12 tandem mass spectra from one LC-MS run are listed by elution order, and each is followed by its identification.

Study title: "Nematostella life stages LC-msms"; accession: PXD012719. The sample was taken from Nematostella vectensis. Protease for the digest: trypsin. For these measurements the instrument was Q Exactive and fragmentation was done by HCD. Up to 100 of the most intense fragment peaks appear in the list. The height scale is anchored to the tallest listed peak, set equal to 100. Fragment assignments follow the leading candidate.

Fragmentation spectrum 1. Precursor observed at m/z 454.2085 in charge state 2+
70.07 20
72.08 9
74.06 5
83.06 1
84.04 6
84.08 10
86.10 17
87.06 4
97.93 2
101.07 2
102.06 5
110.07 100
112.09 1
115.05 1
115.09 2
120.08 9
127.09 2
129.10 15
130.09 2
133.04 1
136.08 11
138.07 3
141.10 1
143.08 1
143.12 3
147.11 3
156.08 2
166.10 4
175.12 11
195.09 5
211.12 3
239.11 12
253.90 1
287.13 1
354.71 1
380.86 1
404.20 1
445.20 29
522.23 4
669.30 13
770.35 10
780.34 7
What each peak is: 175.12 y_1, 522.23 y_4, 669.30 y_5, 770.35 y_6, 239.11 b_2, 287.13 y_2-17, 211.12 a_2, 445.20 parent-18^2+, 74.06 immonium T, 84.04 immonium E-18, 102.06 immonium E, 110.07 immonium H, 112.09 immonium R-17, 120.08 immonium F
Ranked matches:
* HTFSMER, probability 0.90
Cleavages seen: 4 of 6
From protein: Neurexin-4 (NEMVEDRAFT_v1g240263, A7RRW5)
Residues: 973-979

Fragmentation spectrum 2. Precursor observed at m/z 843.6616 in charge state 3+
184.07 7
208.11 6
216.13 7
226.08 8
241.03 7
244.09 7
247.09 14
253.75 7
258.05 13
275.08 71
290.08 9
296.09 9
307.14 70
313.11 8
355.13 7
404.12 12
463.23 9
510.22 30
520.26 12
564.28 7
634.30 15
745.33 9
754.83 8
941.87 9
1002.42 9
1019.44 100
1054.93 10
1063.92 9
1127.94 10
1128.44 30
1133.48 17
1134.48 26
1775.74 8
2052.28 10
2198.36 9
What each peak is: 307.14 y_2, 463.23 y_4, 520.26 y_5, 634.30 y_6, 1019.44 y_9, 510.22 y_9^2+, 1133.48 y_10, 754.83 y_13^2+, 1127.94 y_19^2+, 275.08 b_2, 404.12 b_3, 745.33 y_7-17, 1002.42 y_9-17, 258.05 b_2-17, 247.09 a_2, 216.13 internal-SK, 244.09 internal-QD, 290.08 internal-C(cam)E
Ranked matches:
* NC(cam)EQDMNEC(cam)SKNPC(cam)QNGGVC(cam)K, probability 0.90
Cleavages seen: 9 of 20
From protein: EGF-like domain-containing protein (NEMVEDRAFT_v1g197208, A7RHH9)

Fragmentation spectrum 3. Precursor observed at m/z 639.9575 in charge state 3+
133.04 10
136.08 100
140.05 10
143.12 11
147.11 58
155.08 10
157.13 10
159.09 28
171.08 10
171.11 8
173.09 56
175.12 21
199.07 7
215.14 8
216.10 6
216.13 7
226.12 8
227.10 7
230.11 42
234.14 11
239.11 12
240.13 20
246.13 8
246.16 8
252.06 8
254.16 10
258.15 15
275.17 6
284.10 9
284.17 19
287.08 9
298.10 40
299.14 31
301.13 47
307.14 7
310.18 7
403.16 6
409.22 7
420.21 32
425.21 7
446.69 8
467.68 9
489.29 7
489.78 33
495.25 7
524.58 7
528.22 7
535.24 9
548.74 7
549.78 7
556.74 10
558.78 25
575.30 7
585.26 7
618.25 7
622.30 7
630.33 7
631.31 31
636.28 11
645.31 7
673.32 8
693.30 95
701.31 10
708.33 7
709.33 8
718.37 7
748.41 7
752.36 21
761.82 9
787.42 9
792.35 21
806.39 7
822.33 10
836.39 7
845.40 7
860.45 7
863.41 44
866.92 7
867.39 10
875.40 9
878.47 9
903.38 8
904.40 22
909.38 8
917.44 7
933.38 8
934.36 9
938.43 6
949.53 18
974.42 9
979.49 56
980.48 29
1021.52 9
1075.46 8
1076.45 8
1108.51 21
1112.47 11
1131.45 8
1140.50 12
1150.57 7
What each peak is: 147.11 y_1, 234.14 y_2, 420.21 y_4, 535.24 y_5, 636.28 y_6, 693.30 y_7, 806.39 y_8, 863.41 y_9, 1112.47 b_10, 556.74 b_10^2+, 216.13 y_2-18, 173.09 y_3-18^2+, 845.40 y_9-18, 909.38 b_8-18, 159.09 immonium W
Ranked matches:
* WAEHQTSSQGLGTDGESK, probability 0.90
Cleavages seen: 8 of 17
From protein: BTB domain-containing protein (NEMVEDRAFT_v1g96103, A7RWV2)
Residues: 200-217

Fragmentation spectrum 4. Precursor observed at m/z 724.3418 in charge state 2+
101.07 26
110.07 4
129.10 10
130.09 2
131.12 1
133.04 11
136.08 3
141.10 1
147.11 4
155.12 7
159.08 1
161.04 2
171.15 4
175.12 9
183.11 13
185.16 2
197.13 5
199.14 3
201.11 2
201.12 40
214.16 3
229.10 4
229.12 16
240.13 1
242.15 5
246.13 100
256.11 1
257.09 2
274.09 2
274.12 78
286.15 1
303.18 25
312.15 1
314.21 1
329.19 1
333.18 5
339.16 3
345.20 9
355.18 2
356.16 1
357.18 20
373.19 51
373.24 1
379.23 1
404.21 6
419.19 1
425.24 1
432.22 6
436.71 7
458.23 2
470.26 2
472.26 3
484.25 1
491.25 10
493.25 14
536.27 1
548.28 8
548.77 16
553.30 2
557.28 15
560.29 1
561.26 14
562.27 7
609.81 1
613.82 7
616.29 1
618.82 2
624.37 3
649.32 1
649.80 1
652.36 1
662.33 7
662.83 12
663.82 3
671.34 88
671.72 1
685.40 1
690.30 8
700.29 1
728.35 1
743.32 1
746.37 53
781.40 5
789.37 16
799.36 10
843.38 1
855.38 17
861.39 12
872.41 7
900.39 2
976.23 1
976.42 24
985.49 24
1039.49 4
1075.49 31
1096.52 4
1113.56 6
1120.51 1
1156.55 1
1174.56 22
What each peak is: 147.11 y_1, 333.18 y_3, 404.21 y_4, 491.25 y_5, 649.32 y_7, 746.37 y_8, 861.39 y_9, 976.42 y_10, 1075.49 y_11, 1174.56 y_12, 274.12 b_2, 373.19 b_3, 472.26 b_4, 799.36 b_7, 129.10 y_1-18, 130.09 y_1-17, 728.35 y_8-18, 843.38 y_9-18, 1156.55 y_12-18, 256.11 b_2-18, 355.18 b_3-18, 133.04 a_1, 246.13 a_2, 345.20 a_3, 159.08 internal-SA, 171.15 internal-VV-28, 199.14 internal-VV
Ranked matches:
* C(cam)LVVDDPSASAGEK, probability 0.99
Cleavages seen: 10 of 13
From protein: Mutator-like transposase domain-containing protein (NEMVEDRAFT_v1g245240, A7SH47)
Residues: 479-492

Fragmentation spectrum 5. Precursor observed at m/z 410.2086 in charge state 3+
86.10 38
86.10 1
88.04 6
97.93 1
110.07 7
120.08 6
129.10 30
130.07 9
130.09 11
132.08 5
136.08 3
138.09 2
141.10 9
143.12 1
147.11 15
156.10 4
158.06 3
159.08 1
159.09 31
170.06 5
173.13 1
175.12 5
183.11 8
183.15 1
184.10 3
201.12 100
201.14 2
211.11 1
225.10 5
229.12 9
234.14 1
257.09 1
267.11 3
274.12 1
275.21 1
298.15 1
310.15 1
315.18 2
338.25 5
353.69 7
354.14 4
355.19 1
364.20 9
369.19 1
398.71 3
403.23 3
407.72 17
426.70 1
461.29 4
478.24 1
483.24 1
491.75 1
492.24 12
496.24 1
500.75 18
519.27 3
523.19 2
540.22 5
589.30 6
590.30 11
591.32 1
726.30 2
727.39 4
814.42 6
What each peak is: 147.11 y_1, 275.21 y_2, 461.29 y_3, 727.39 y_5, 364.20 y_5^2+, 814.42 y_6, 407.72 y_6^2+, 500.75 y_7^2+, 229.12 b_2, 129.10 y_1-18, 130.09 y_1-17, 355.19 y_5-18^2+, 398.71 y_6-18^2+, 491.75 y_7-18^2+, 492.24 y_7-17^2+, 211.11 b_2-18, 88.04 a_1, 201.12 a_2, 225.10 internal-SH, 267.11 internal-HE, 274.12 internal-WS, 315.18 internal-WK, 354.14 internal-SHE, 540.22 internal-WSHE, 86.10 immonium L/I, 110.07 immonium H, 159.09 immonium W
Ranked matches:
* DLWSHEWKK, probability 0.99
Cleavages seen: 6 of 8

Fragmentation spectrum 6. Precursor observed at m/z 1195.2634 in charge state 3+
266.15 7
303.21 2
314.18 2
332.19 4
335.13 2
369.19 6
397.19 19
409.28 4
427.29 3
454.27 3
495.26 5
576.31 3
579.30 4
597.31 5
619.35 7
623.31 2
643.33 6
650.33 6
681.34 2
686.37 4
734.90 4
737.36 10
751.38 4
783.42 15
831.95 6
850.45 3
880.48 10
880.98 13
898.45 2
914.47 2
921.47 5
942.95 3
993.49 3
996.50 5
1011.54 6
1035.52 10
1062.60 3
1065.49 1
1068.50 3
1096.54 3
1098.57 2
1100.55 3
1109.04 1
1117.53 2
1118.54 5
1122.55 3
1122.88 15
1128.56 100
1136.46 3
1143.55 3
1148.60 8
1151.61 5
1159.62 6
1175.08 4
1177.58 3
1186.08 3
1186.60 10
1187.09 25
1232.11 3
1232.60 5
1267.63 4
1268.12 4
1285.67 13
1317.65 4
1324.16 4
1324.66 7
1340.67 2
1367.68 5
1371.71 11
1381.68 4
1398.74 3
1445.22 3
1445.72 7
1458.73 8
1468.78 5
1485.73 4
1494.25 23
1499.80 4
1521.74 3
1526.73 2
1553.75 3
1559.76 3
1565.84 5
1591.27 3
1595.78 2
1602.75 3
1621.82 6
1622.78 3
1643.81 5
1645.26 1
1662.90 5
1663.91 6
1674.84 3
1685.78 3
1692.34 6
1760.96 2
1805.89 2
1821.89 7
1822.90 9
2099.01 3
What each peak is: 332.19 y_3, 495.26 y_4, 623.31 y_5, 737.36 y_6, 921.47 y_8, 1035.52 y_9, 1148.60 y_10, 1285.67 y_11, 643.33 y_11^2+, 1398.74 y_12, 1499.80 y_13, 914.47 y_16^2+, 1143.55 y_21^2+, 1187.09 y_22^2+, 1445.72 y_27^2+, 1494.25 y_28^2+, 1559.76 y_29^2+, 1643.81 y_31^2+, 1692.34 y_32^2+, 1128.56 y_32^3+, 597.31 b_6, 751.38 b_8, 850.45 b_9, 1098.57 b_11, 1367.68 b_27^2+, 314.18 y_3-18, 1485.73 y_28-17^2+, 579.30 b_6-18, 266.15 internal-PPA, 397.19 internal-PPAM
Ranked matches:
* TVPPAMPGVTFLSGGQSEEQATIHLNAINQYQGK, probability 0.99
Cleavages seen: 22 of 33
From protein: Fructose-bisphosphate aldolase (NEMVEDRAFT_v1g244812, A7SF13)
Residues: 258-291

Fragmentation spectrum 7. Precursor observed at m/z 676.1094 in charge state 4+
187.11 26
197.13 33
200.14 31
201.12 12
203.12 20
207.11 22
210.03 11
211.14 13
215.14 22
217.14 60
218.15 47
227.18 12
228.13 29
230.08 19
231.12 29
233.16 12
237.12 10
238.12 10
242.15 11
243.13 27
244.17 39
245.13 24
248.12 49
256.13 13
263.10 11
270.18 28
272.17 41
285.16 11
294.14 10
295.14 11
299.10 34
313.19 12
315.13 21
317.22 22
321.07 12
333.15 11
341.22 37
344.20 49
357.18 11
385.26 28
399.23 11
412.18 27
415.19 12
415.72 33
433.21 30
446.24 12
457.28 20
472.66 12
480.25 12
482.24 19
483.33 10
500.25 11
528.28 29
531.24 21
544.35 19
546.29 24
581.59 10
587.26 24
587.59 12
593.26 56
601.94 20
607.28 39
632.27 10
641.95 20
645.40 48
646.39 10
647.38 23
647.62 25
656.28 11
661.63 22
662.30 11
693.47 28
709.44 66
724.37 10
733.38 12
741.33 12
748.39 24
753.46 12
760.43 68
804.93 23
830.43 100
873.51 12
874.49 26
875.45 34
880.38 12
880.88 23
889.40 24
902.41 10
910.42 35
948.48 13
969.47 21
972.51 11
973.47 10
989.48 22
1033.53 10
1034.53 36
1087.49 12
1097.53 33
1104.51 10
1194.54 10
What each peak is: 218.15 y_2, 317.22 y_3, 544.35 y_5, 645.40 y_6, 760.43 y_7, 875.45 y_8, 989.48 y_9, 1104.51 y_10, 245.13 b_2, 500.25 b_5, 200.14 y_2-18, 201.12 y_2-17, 1087.49 y_10-17, 482.24 b_5-18, 724.37 b_7-18, 217.14 a_2
Ranked matches:
* IMGPTIEPIKQLLYDNDDTNIVAK, probability 0.90
Cleavages seen: 10 of 23
From protein: Neurexin-4 (NEMVEDRAFT_v1g240263, A7RRW5)
Residues: 1038-1061

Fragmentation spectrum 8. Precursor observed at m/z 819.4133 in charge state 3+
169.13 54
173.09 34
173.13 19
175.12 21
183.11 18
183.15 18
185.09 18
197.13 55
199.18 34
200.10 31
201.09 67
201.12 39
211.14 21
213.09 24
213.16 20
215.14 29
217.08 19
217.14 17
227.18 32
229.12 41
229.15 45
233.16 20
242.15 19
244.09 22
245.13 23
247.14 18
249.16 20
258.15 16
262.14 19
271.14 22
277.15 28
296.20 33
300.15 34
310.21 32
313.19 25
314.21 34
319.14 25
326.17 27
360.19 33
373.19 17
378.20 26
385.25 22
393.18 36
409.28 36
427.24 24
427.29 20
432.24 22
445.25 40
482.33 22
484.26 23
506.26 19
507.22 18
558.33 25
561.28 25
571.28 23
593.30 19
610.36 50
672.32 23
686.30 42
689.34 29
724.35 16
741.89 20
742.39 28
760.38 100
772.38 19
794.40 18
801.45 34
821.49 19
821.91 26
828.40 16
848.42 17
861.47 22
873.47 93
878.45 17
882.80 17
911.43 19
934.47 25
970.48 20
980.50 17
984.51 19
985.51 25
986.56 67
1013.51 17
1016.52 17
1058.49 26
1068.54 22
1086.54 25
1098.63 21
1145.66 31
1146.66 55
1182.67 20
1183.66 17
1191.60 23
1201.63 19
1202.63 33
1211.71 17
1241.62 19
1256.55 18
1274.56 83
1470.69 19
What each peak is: 432.24 y_4, 561.28 y_5, 689.34 y_6, 760.38 y_7, 873.47 y_8, 986.56 y_9, 1182.67 y_11, 211.14 b_2, 828.40 b_7, 1058.49 b_9, 1274.56 b_11, 1470.69 b_13, 258.15 y_2-18, 672.32 y_6-17, 911.43 b_8-18, 1256.55 b_11-18, 183.15 a_2, 310.21 internal-PVI, 313.19 internal-IAQ
Ranked matches:
* IPFYGSYTETDPVIIAQEGVEK, probability 0.90
Cleavages seen: 10 of 21
From protein: Signal recognition particle 54 kDa protein (NEMVEDRAFT_v1g238119, A7RGP5)
Residues: 157-178

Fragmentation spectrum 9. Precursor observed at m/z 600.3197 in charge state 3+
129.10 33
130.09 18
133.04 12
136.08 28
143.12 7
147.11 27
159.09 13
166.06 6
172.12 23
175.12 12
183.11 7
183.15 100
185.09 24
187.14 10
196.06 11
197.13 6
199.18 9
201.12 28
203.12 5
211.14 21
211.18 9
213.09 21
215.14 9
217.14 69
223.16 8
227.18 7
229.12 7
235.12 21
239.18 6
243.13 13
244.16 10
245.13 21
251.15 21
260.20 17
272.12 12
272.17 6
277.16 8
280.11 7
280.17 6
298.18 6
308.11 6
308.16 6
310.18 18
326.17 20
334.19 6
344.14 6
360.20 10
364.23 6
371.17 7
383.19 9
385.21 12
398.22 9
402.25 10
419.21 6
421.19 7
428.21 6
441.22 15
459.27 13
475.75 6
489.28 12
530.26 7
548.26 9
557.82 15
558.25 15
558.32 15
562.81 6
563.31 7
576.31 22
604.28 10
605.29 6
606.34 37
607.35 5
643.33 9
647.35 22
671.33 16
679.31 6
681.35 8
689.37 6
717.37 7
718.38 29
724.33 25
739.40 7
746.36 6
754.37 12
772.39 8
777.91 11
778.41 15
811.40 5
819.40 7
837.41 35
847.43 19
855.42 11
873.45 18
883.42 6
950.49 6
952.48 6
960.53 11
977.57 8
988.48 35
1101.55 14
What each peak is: 147.11 y_1, 260.20 y_2, 187.14 y_3^2+, 977.57 y_8, 557.82 y_9^2+, 606.34 y_10^2+, 777.91 y_13^2+, 245.13 b_2, 129.10 y_1-18, 130.09 y_1-17, 217.14 a_2, 344.14 internal-LDD, 136.08 immonium Y, 558.32 y_9^2+ 13C, 778.41 y_13^2+ 13C
Ranked matches:
* MLLDDPHQLEAYILK, probability 0.99
Cleavages seen: 7 of 14
From protein: Intraflagellar transport protein 140 homolog (NEMVEDRAFT_v1g122551, A7SLF0)
Residues: 724-738

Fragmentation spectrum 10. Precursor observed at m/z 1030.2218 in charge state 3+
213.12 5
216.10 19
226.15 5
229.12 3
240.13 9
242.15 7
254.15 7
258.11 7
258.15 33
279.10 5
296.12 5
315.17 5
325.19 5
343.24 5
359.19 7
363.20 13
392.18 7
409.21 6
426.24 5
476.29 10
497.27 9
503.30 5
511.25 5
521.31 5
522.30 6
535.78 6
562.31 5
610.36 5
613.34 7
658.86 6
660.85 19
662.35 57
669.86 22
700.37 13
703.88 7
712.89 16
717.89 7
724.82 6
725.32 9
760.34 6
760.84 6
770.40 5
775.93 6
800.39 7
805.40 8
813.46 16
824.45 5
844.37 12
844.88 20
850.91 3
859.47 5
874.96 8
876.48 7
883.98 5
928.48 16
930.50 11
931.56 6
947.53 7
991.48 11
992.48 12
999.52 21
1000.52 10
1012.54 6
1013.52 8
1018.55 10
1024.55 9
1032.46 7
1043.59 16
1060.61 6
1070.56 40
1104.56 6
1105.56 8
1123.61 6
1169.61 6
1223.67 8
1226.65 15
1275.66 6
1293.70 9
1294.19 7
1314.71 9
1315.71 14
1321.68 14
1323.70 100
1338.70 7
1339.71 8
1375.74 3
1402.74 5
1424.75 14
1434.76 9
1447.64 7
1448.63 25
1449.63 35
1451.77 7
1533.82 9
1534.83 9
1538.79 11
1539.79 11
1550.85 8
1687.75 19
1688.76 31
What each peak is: 363.20 y_3, 476.29 y_4, 613.34 y_5, 700.37 y_6, 813.46 y_7, 928.48 y_8, 999.52 y_9, 1070.56 y_10, 535.78 y_10^2+, 1169.61 y_11, 1226.65 y_12, 1323.70 y_13, 662.35 y_13^2+, 1424.75 y_14, 712.89 y_14^2+, 1538.79 y_15, 1275.66 y_24^2+, 216.10 b_2, 426.24 b_4, 876.48 b_8, 947.53 b_9, 1060.61 b_10, 1223.67 b_11, 1338.70 b_12, 669.86 b_12^2+, 1451.77 b_13, 1550.85 b_14, 775.93 b_14^2+, 296.12 b_3-17, 409.21 b_4-17, 521.31 b_5-18, 522.30 b_5-17, 859.47 b_8-17, 930.50 b_9-17, 1043.59 b_10-17, 1321.68 b_12-17, 660.85 b_12-18^2+, 1434.76 b_13-17, 717.89 b_13-17^2+, 1533.82 b_14-17, 824.45 b_15-17^2+, 874.96 b_16-17^2+, 1024.55 parent-17^3+, 229.12 internal-DI, 242.15 internal-VAA, 254.15 internal-PGV, 258.11 internal-AAD, 279.10 internal-YD, 315.17 internal-VNT, 325.19 internal-PGVA, 392.18 internal-LYD, 511.25 internal-PGVAAD, 1339.71 b_12 13C, 1534.83 b_14-17 13C, 1539.79 y_15 13C
Ranked matches:
* QSPLISHLALYDIVNTPGVAADLSHISTR, probability 0.99
Cleavages seen: 22 of 28
From protein: Malate dehydrogenase (NEMVEDRAFT_v1g248519, A7T1J0)
Residues: 51-79

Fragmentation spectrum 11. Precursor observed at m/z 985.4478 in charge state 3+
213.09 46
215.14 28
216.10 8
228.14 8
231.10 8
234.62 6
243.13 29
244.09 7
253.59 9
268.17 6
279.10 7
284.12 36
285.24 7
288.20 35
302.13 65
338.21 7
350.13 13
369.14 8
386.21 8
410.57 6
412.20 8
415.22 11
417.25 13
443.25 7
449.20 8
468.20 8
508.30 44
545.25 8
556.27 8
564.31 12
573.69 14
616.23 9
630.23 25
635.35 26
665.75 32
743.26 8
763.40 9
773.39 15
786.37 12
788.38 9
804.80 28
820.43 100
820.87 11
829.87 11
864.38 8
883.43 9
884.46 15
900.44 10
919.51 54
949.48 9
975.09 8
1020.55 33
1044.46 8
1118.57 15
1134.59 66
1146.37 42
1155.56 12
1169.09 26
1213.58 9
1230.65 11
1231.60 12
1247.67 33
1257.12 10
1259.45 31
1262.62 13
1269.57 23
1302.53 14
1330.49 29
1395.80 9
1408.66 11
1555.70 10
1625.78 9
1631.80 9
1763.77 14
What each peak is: 288.20 y_2, 417.25 y_3, 564.31 y_4, 635.35 y_5, 763.40 y_6, 820.43 y_7, 919.51 y_8, 1020.55 y_9, 1134.59 y_10, 1247.67 y_11, 369.14 b_3, 468.20 b_4, 743.26 b_6, 1146.37 b_10, 573.69 b_10^2+, 1259.45 b_11, 630.23 b_11^2+, 1330.49 b_12, 665.75 b_12^2+, 804.80 b_14^2+, 1230.65 y_11-17, 1155.56 y_21-17^2+, 215.14 internal-EL-28, 216.10 internal-NT, 228.14 internal-IN, 243.13 internal-EL, 244.09 internal-GGE, 279.10 internal-YD, 350.13 internal-AYD, 449.20 internal-AYDV
Ranked matches:
* AC(cam)HVC(cam)DC(cam)GGELAYDVINTVGQAFEIR, probability 0.99
Cleavages seen: 17 of 25
From protein: Uncharacterized protein (NEMVEDRAFT_v1g90669, A7RR81)
Residues: 164-189

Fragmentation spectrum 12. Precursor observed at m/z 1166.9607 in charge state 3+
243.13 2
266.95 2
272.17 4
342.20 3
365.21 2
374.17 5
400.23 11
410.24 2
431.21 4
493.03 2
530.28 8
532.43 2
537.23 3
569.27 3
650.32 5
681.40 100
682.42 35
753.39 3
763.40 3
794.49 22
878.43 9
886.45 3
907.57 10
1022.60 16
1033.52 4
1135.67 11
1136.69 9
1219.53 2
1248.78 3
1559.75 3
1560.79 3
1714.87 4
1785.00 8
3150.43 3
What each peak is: 272.17 y_2, 400.23 y_3, 681.40 y_6, 794.49 y_7, 907.57 y_8, 1022.60 y_9, 1135.67 y_10, 1248.78 y_11, 1785.00 y_15, 431.21 b_4, 530.28 b_5, 886.45 b_8, 1033.52 b_9, 1714.87 b_16, 243.13 internal-LE, 342.20 internal-LEV, 374.17 internal-PFE, 410.24 internal-PAIQ, 569.27 internal-PQASAN, 650.32 internal-PFEYL, 763.40 internal-PFEYLL
Ranked matches:
* STLEVLQDFPQASANLPFEYLLDLIPAIQPR, probability 0.90
Cleavages seen: 13 of 30
From protein: NADPH-dependent diflavin oxidoreductase 1 (NEMVEDRAFT_v1g139188, A7SZI6)
Residues: 349-379